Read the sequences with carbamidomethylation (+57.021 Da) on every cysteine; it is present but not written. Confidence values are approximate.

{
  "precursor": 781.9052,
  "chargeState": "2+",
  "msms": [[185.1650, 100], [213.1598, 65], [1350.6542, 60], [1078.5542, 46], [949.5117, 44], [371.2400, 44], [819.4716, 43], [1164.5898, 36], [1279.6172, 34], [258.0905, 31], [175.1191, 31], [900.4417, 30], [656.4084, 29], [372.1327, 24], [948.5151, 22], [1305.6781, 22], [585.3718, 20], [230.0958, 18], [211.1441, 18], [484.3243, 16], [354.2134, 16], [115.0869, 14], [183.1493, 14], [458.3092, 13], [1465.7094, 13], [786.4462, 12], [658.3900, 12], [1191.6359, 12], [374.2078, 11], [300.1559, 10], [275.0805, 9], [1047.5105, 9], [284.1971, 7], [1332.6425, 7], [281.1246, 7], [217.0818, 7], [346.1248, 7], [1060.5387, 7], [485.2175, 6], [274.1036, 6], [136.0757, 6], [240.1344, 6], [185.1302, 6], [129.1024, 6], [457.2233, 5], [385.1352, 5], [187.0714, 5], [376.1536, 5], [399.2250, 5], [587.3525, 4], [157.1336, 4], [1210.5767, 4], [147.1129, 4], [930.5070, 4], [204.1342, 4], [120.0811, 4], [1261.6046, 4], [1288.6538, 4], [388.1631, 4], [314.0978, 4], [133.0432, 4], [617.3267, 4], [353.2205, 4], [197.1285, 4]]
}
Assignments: 175.1191 (y1+), 371.2400 (y3+), 484.3243 (y4+), 585.3718 (y5+), 656.4084 (y6+), 819.4716 (y7+), 948.5151 (y8+), 1164.5898 (y10+), 1279.6172 (y11+), 1350.6542 (y12+), 213.1598 (b2+), 284.1971 (b3+), 399.2250 (b4+), 354.2134 (y3-NH3+), 930.5070 (y8-H2O+), 1060.5387 (y9-NH3+), 1261.6046 (y11-H2O+), 1332.6425 (y12-H2O+), 185.1650 (a2+), 157.1336 (internal LA-CO), 183.1493 (internal LP-CO), 185.1302 (internal LA), 187.0714 (internal AD), 197.1285 (internal PV), 211.1441 (internal LP), 217.0818 (internal SE), 274.1036 (internal ADS), 300.1559 (internal LAD), 346.1248 (internal SEE), 136.0757 (Y immonium)
Top hit: VLADSEEYATLPVR
Estimated probability: 99%
Formula: C69H111N17O24
Intensity explained: 61%
Cleavages seen: 10 of 13
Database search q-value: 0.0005
Measured neutral mass: 1561.796 Da

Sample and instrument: The study covers Spodoptera frugiperda and Trichoplusia ni. Experimental condition: strain: Sf21; material: cells; extract: tryptic peptides, high pH reversed-phase prefractionated; method: MaxQuant Andromeda peak list, HCD FTMS. The digestion used trypsin. Processing: isotope clusters collapsed and converted to charge 1; other peaks left as measured.